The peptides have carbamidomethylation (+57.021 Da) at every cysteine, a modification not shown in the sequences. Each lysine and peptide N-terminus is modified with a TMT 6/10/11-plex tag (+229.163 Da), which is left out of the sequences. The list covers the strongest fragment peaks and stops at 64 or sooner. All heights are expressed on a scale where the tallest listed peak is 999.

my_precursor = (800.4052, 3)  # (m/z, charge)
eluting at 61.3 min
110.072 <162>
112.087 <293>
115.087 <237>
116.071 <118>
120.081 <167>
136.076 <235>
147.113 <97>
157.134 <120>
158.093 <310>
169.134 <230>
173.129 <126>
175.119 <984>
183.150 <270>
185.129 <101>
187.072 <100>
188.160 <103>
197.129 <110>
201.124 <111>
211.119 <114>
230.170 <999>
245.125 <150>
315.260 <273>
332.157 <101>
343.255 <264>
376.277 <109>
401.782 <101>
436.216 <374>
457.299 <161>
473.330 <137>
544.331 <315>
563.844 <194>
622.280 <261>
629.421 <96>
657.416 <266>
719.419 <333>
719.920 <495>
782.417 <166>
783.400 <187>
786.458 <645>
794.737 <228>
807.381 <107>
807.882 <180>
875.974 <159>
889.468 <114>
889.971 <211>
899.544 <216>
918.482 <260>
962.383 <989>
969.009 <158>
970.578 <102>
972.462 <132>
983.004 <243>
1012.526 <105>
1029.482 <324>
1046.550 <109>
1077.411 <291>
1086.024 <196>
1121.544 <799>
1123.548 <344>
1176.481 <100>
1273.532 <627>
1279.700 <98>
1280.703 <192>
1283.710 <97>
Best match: INSIELARPVDGN(-nh3)GEGESSSR (prob. 70%)
Measured neutral mass: 2398.194 Da
Fragment matches:
m/z 175.12: y1
m/z 436.22: y4
m/z 622.28: y6
m/z 962.38: y10
m/z 1077.41: y11
m/z 1176.48: y12
m/z 1273.53: y13
m/z 807.38: y16^2
m/z 343.26: b1
m/z 457.30: b2
m/z 544.33: b3
m/z 657.42: b4
m/z 786.46: b5
m/z 899.54: b6
m/z 970.58: b7
m/z 563.84: b8^2
m/z 719.42: b11^2
m/z 889.47: b15^2
m/z 158.09: y1-17
m/z 245.13: y2-17
m/z 332.16: y3-17
m/z 315.26: a1
m/z 629.42: a4
m/z 794.74: precursor-17^3
m/z 157.13: int LA-28
m/z 169.13: int PV-28
m/z 173.13: int SI-28
m/z 185.13: int LA
m/z 187.07: int GE
m/z 197.13: int PV
m/z 201.12: int SI
m/z 112.09: imm R-17
m/z 230.17: tag ion
m/z 719.92: b11^2 M+1
m/z 807.88: y16^2 M+1
m/z 889.97: b15^2 M+1

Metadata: The biological source of the sample is Drosophila melanogaster. Conditions of this sample: extract: iPOND streptavidin pull-down of EdU-labelled nascent chromatin; multiplexed conditions: EdU pulse and thymidine chase replicates. Peptides were produced with trypsin as the protease. The spectra were recorded with HCD fragmentation.